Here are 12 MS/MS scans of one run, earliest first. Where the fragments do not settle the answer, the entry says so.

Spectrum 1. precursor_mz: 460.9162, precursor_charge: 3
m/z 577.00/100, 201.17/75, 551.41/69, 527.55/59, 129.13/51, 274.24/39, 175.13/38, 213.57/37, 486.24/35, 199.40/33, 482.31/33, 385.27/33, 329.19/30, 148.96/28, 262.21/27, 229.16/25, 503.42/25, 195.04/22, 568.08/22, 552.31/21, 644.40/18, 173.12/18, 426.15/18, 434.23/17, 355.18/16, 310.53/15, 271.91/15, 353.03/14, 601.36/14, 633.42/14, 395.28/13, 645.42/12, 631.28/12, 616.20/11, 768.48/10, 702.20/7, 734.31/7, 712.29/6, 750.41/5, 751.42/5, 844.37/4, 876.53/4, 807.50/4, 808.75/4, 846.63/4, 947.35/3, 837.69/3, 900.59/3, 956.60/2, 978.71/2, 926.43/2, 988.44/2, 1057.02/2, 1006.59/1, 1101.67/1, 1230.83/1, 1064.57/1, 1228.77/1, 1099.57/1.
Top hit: DLVERHQASLGR
How sure: 0.95
Could also be: nothing close
PTMs: none | Bond coverage: 8 of 11 | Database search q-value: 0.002 | Protein: Trafficking protein particle complex subunit 14 (Trappc14, Q3UTZ3) | Protein's organism: Mus musculus | Residues the ladder does not order: E4-R5, A8-S9, L10-G11
Assignments:
- y3^2, 173.12
- y1, 175.13
- a2, 201.17
- b2, 229.16
- y5, 503.42
- y9^2, 527.55
- y10-H2O^2, 568.08
- y10^2, 577.00
- y6, 631.28
- y11^2, 633.42
- b6, 750.41
- y7, 768.48

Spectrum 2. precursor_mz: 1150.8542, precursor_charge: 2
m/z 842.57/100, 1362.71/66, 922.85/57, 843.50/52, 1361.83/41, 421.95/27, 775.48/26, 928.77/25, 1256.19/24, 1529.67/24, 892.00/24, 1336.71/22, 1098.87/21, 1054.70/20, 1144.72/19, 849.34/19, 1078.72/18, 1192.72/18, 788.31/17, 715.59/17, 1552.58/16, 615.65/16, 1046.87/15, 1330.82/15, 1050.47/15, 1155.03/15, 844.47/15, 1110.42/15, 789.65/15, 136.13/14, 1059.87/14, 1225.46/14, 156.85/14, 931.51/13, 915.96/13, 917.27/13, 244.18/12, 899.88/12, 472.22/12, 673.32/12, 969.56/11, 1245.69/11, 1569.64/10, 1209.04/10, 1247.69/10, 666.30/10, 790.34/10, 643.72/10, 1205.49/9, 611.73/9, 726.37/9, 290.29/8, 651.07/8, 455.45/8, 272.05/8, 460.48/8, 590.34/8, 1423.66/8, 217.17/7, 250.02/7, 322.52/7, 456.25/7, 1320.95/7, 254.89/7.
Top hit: unassigned

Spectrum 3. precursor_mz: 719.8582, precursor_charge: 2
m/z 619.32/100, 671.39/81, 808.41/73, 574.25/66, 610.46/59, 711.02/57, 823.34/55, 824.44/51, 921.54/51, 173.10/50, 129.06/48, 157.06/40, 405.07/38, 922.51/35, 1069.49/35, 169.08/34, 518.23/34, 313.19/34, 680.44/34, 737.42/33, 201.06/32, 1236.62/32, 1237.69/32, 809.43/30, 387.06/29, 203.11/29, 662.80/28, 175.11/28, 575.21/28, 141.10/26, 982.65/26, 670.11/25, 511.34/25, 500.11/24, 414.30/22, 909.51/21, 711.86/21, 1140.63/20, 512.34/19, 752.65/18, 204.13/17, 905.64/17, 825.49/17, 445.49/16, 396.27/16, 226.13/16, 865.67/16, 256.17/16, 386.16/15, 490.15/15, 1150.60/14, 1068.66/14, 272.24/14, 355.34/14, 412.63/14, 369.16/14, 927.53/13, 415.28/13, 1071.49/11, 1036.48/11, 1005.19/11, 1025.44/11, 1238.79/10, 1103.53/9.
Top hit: SDSDLIAYPSKDK
How sure: 0.90
Could also be: nothing close
PTMs: none | Bond coverage: 6 of 12 | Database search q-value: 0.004 | Protein: Ankyrin repeat and sterile alpha motif domain-containing protein 1B (Anks1b, Q8BIZ1) | Protein's organism: Mus musculus | Residues the ladder does not order: S1-D2, S3-D4, P9-K13
Assignments:
- y1-H2O, 129.06
- a2, 175.11
- b2, 203.11
- y6^2, 369.16
- b4-H2O, 387.06
- b4, 405.07
- a5, 490.15
- b5-H2O, 500.11
- b5, 518.23
- y5, 574.25
- y5+i, 575.21
- y11^2, 619.32
- precursor-H2O^2, 711.02
- y6, 737.42
- y7, 808.41
- y7+i, 809.43
- y8, 921.54
- y8+i, 922.51
- y11, 1236.62

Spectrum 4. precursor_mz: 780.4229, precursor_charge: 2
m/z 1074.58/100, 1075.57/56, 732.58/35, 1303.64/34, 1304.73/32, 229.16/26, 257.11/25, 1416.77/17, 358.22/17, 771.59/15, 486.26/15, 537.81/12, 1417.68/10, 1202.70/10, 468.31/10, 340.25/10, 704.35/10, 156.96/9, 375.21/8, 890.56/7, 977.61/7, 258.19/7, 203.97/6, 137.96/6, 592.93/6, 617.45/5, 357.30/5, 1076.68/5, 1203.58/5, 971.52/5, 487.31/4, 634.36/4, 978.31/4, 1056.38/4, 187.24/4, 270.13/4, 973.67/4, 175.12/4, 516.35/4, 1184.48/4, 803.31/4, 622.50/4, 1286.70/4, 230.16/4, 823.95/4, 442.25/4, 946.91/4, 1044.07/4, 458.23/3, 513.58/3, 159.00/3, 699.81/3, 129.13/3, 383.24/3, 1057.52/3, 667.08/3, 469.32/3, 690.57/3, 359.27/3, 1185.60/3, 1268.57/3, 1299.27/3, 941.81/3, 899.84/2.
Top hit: LM[Oxidation]DKVVRLCQNPK
How sure: 0.65
Could also be: another sequence or form - 0.35
Assignments:
- y1-H2O, 129.13
- y3-H2O, 340.25
- y3, 358.22
- y3+i, 359.27
- y4-H2O, 468.31
- y4 or b4-H2O, 486.26
- b9^2, 537.81
- precursor-H2O^2, 771.59
- b8, 971.52
- b9, 1074.58
- b9+i, 1075.57
- b10, 1202.70
- b10+i, 1203.58

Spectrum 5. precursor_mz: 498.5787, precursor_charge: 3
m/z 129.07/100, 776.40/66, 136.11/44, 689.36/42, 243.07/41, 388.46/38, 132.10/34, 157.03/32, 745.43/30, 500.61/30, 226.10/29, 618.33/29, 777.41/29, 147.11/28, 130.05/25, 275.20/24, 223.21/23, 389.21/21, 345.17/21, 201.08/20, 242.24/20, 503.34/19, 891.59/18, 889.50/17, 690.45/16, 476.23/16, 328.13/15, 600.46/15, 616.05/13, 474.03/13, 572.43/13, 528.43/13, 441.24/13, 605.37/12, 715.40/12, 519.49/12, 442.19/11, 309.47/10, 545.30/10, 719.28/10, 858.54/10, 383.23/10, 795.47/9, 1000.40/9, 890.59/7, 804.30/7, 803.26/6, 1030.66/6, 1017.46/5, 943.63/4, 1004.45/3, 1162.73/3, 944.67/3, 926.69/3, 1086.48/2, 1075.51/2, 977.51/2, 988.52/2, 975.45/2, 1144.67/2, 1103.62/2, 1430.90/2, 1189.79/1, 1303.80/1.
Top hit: no reliable match

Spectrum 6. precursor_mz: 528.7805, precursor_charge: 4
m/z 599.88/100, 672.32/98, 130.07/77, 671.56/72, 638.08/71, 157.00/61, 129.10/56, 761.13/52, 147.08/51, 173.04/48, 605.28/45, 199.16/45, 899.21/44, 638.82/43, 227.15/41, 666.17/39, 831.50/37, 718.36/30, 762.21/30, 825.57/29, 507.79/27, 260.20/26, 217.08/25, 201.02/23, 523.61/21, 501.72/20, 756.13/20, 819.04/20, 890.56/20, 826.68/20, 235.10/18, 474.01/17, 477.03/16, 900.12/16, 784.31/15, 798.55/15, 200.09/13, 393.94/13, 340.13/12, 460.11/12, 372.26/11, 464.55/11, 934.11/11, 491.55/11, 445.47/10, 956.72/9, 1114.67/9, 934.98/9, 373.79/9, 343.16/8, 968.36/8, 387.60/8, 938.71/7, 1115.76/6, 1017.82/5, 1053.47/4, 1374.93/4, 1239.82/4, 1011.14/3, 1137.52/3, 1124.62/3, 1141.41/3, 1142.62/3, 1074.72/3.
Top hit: VTDFEHRIPKEQWWLK
How sure: 0.95
Could also be: nothing close
PTMs: none | Bond coverage: 6 of 15 | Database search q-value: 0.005 | Protein: ATP-dependent 6-phosphofructokinase, platelet type (Pfkp, Q9WUA3) | Protein's organism: Mus musculus | Residues the ladder does not order: V1-T2, F4-E5, H6-I8, P9-W14
Assignments:
- y1-H2O, 129.10
- y1, 147.08
- a2, 173.04
- b2, 201.02
- y2, 260.20
- y11^3, 507.79
- y13^3, 599.88
- y14^3, 638.08
- y11^2, 761.13
- y13^2, 899.21
- y14^2, 956.72
- y8, 1114.67
- y8+i, 1115.76

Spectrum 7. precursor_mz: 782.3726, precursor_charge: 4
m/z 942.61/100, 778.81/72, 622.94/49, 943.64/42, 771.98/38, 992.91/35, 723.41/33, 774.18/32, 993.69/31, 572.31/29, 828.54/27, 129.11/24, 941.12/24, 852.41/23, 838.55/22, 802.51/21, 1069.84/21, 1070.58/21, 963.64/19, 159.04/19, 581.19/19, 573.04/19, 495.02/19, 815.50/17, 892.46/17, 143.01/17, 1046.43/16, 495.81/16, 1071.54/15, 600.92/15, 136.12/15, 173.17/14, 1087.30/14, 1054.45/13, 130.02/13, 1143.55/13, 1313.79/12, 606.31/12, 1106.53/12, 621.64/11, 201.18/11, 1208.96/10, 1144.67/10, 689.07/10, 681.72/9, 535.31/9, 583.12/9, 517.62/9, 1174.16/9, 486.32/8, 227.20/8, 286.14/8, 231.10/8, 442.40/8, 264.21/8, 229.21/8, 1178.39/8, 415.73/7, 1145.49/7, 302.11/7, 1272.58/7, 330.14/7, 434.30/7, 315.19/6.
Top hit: none found

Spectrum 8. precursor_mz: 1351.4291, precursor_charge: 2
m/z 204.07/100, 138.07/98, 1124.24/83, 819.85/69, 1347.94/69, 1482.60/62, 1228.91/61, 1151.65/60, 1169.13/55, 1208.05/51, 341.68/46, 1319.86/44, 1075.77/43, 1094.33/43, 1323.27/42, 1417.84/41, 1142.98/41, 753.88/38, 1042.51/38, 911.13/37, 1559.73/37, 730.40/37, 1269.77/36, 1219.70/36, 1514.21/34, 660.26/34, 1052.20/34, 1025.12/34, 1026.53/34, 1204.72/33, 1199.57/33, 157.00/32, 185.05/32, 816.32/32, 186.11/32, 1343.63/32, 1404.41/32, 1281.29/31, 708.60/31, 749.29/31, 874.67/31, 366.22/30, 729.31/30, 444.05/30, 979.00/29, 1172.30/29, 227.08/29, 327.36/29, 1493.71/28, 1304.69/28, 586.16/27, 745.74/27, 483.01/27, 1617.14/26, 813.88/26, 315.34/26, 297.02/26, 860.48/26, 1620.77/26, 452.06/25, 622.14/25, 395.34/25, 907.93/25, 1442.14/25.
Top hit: no peptide assigned

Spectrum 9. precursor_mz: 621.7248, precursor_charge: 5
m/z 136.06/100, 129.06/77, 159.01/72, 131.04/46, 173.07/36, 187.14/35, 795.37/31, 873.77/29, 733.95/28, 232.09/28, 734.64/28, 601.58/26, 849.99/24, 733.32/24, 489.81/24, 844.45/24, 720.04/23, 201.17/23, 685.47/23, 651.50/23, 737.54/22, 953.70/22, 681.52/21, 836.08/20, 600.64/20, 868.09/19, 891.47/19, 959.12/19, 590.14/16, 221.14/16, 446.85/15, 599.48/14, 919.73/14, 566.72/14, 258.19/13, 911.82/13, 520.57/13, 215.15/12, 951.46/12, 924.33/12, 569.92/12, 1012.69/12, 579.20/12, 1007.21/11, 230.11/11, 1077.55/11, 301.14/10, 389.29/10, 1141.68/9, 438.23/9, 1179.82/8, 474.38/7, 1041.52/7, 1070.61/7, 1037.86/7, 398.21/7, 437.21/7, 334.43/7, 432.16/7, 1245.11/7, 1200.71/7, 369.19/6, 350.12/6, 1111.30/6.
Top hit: SAASGIPYHSEVPVSLKEAICEVALDYKK
How sure: 0.90
Could also be: nothing close
PTMs: none | Bond coverage: 9 of 28 | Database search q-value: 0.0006 | Protein: Spectrin beta chain, non-erythrocytic 1 (Sptbn1, Q62261) | Protein's organism: Mus musculus | Residues the ladder does not order: S1-A2, S4-I6, P7-Y8, S10-V12, P13-C21, E22-V23, A24-D26, Y27-K29
Assignments:
- y1-H2O, 129.06
- a2, 131.04
- immonium Y, 136.06
- b2, 159.01
- b3, 230.11
- y2-NH3, 258.19
- y6^2, 369.19
- y3, 438.23
- b12^2, 600.64
- y6, 737.54
- y23^3, 873.77
- y17^2 or b19-H2O^2, 953.70
- b21^2, 1070.61
- y20^2, 1111.30
- y21^2, 1179.82

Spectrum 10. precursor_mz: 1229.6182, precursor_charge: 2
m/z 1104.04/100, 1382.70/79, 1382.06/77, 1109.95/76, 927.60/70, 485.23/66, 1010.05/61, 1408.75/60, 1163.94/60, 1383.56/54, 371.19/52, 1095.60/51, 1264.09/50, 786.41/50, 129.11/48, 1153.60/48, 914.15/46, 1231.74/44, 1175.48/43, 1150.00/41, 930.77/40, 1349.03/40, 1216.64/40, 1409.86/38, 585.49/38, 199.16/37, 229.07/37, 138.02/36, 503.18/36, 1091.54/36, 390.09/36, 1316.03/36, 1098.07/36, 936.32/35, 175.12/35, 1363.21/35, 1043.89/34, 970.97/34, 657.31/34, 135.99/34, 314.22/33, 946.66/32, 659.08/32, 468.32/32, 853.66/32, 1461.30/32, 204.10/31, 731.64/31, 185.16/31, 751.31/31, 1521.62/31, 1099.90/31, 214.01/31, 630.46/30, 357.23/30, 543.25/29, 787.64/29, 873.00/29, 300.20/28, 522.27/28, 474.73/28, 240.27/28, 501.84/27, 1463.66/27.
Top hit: not identified

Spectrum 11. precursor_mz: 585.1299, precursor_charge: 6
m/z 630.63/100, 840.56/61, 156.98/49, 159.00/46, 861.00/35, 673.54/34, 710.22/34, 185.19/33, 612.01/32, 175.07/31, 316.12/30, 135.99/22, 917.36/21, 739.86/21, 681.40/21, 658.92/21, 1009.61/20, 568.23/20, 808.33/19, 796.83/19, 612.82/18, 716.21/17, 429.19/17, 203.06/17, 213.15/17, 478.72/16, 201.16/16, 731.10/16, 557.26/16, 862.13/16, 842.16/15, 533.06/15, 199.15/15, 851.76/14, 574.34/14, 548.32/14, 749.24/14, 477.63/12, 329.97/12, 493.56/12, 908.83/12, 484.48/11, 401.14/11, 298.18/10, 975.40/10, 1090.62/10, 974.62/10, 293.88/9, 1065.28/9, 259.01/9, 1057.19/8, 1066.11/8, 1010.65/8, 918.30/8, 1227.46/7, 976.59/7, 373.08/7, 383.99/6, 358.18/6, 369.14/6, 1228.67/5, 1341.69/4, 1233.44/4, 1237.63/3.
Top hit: not identified

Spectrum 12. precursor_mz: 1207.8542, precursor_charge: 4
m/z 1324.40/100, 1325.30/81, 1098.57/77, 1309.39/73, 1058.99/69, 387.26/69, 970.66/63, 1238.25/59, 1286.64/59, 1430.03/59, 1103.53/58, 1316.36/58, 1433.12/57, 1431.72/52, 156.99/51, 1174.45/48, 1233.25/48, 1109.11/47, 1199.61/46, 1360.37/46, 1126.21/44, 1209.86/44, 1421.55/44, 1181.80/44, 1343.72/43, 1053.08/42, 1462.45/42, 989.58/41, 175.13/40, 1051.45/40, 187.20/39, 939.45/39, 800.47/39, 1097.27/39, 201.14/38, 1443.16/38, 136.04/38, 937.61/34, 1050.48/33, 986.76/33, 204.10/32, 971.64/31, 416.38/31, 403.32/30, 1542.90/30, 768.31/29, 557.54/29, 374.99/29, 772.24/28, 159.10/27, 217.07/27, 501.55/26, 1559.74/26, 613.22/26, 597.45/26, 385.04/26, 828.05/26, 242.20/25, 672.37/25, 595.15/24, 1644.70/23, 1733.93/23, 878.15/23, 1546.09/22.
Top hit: no confident match

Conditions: The sample derives from Mus musculus. Brain subcellular fractionation gave CHAPS-solubilised synaptic membranes; co-IP used anti-CTNND2 or IgG cross-linked to protein G magnetic beads; on-bead trypsin/LysC digestion; C18 StageTip desalting; LC-MS/MS on an Orbitrap Fusion. Sample details: strain: Swiss; material: brain synaptic membrane fraction; time: postnatal day 15. The peptides come from proteins digested with trypsin. The peptide ions were fragmented by HCD; the mass spectrometer was Orbitrap Fusion. Low-resolution MS/MS; allow 0.5 m/z on fragment masses.